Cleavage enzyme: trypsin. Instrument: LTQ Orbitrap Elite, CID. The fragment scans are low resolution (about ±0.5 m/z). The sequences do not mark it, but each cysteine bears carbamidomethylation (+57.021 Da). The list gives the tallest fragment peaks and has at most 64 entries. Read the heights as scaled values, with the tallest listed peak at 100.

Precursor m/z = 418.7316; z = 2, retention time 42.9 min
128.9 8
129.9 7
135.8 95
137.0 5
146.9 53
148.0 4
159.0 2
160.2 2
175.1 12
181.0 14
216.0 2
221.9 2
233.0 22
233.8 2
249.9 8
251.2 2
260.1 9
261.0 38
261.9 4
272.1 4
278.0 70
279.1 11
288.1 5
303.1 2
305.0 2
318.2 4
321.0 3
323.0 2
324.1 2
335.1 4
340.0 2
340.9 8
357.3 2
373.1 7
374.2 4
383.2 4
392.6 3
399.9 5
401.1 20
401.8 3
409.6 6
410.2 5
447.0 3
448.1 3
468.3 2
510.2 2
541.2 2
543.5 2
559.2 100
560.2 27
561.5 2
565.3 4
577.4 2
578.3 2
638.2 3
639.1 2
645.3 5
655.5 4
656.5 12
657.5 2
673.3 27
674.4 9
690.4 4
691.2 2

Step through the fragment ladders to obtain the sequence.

The uncharged mass of the precursor at m/z 418.7316 (2+) is 835.449 Da.

y series, read from the C-terminus, starting from water plus a proton (19.018):
y1 146.9: +127.9 = K/Q
y2 260.1: +113.2 = L/I
y3 373.1: +113.0 = L/I
y? 559.2: +186.1 = a gap consistent with W, or A + D, or E + G, or S + V
y? 673.3: +114.1 = N
From the final y ion to the whole peptide (MH+): 163.2 = Y

Start at 1.007 (a proton) and follow the b series from the N-terminus:
b2 278.0: +277.0 = a gap consistent with N + Y
b3 335.1: +57.1 = G

b 335.1 plus y 373.1 differs from the neutral mass plus two protons by 129.3 = E

We match the spectrum to YNGELIK, calculated mass 835.444 Da. These steps cannot tell L from I or K from Q.

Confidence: very high
Assignments: y1 146.9; a2 249.9; y2 260.1; b2-NH3 261.0; b2 278.0; b3 335.1; y3 373.1; b4-NH3 447.0; y5-H2O 541.2; y5 559.2; y5 iso1 560.2; y6 673.3; y6 iso1 674.4